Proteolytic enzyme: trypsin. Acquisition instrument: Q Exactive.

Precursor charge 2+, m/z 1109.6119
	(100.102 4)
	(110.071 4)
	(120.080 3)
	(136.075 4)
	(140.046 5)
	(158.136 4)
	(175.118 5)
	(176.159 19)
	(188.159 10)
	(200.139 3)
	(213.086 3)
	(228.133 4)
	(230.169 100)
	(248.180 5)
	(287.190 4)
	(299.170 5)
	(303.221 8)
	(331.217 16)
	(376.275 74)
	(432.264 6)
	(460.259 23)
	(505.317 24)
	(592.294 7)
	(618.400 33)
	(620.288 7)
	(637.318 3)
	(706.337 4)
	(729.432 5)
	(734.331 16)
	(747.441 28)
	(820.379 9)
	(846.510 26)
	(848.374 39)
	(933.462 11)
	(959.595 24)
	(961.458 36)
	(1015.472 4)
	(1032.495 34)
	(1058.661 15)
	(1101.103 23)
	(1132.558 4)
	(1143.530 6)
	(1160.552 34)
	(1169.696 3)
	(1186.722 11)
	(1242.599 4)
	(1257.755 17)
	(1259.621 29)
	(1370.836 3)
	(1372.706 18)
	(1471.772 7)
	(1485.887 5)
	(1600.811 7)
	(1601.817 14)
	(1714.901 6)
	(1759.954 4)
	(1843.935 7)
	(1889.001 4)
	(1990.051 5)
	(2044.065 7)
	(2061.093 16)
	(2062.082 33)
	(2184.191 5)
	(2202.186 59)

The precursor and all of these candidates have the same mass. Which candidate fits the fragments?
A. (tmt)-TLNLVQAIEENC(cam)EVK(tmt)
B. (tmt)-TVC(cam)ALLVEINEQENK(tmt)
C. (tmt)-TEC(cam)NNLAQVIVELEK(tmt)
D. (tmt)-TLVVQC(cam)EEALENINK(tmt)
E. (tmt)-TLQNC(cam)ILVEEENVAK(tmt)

C, sequence (tmt)-TEC(cam)NNLAQVIVELEK(tmt). Ion matches (b and y): 2 for A, 2 for B, 22 for C, 2 for D and 2 for E.

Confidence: 99%
Marked peaks:
- 200.14: int. NL-CO
- 228.13: int. NL
- 230.17: whole tag
- 299.17: int. NLA
- 303.22: a1
- 331.22: b1
- 376.28: y1
- 432.26: a2
- 460.26: b2
- 505.32: y2
- 592.29: a3
- 618.40: y3
- 620.29: b3
- 706.34: a4
- 729.43: y4-H2O
- 734.33: b4
- 747.44: y4
- 820.38: a5
- 846.51: y5
- 848.37: b5
- 933.46: a6
- 959.60: y6
- 961.46: b6
- 1015.47: b7-NH3
- 1032.50: b7
- 1058.66: y7
- 1101.10: parent-NH3^2+
- 1132.56: a8
- 1143.53: b8-NH3
- 1160.55: b8
- 1169.70: y8-NH3
- 1186.72: y8
- 1242.60: b9-NH3
- 1257.76: y9
- 1259.62: b9
- 1370.84: y10
- 1372.71: b10
- 1471.77: b11
- 1600.81: b12